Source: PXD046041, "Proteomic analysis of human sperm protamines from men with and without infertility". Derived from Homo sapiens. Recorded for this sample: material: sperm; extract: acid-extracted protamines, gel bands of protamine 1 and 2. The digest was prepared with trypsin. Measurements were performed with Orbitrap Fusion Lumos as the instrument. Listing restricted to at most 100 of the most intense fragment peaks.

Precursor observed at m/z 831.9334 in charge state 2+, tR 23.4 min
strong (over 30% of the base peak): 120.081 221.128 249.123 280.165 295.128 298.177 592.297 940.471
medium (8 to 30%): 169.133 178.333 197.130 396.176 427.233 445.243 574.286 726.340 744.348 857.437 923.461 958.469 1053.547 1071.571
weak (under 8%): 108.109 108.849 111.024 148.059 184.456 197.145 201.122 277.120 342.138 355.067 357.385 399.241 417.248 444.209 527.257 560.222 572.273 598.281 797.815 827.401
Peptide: LATQSNEITIPVTFE (secure, 99%)
Formula: C74H119N17O26
Calculated monoisotopic mass: 1661.8512 Da
Precursor mass error: +0.6 ppm
Bond coverage: 7 of 14
From protein: Heat shock protein beta-1 (HSPB1, P04792)
Position in protein: 172-186
Observed mass: 1661.852 Da
Assigned peaks: 120.081 is imm. F | 148.059 is y1 | 169.133 is int(PV-CO) | 197.130 is int(PV) | 201.122 is int(VT) | 221.128 is int(TF-CO) | 249.123 is int(TF) | 277.120 is y2-H2O | 280.165 is int(PVT-H2O) | 295.128 is y2 | 298.177 is int(PVT) | 396.176 is y3 | 444.209 is int(SNEI) | 445.243 is int(PVTF) | 574.286 is y5-H2O | 592.297 is y5 | 598.281 is b6-NH3 | 726.340 is b7-H2O | 744.348 is b7 | 857.437 is b8 | 940.471 is b9-H2O | 958.469 is b9 | 1053.547 is b10-H2O | 1071.571 is b10